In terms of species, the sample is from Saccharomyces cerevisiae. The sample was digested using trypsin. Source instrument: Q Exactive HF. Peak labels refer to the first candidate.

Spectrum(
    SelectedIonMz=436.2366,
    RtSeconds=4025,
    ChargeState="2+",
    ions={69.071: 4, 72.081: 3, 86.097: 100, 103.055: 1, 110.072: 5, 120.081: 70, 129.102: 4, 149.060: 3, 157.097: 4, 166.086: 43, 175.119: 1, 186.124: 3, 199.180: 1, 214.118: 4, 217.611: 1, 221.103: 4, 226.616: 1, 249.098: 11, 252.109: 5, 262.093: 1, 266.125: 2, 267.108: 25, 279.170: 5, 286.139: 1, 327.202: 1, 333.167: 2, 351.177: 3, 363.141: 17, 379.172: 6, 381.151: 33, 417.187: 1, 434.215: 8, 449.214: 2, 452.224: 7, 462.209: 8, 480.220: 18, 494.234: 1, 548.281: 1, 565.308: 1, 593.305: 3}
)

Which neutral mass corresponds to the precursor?
Taking the proton mass 1.00728 off the m/z and then multiplying by 2 gives 870.459 Da.

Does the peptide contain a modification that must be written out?
No modifications to list.

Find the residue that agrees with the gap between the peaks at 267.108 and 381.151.
Measured gap 114.043 versus residue mass 114.043: a match to asparagine (N).

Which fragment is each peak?
166.086: y1
279.170: y2
267.108: b2
381.151: b3
480.220: b4
593.305: b5
249.098: b2-18
363.141: b3-18
462.209: b4-18
452.224: a4
565.308: a5
186.124: NV-28 internal
214.118: NV internal
252.109: HN internal
327.202: NVL internal
351.177: HNV internal
72.081: immonium V
86.097: immonium L/I
110.072: immonium H
120.081: immonium F

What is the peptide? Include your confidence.
EHNVLIF (very likely)

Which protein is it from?
Heat shock protein SSA4 (SSA4, P22202), residues 190 to 196 (shared; other genes: 1).

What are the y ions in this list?
y1 and y2.

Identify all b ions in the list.
b2, b3, b4 and b5.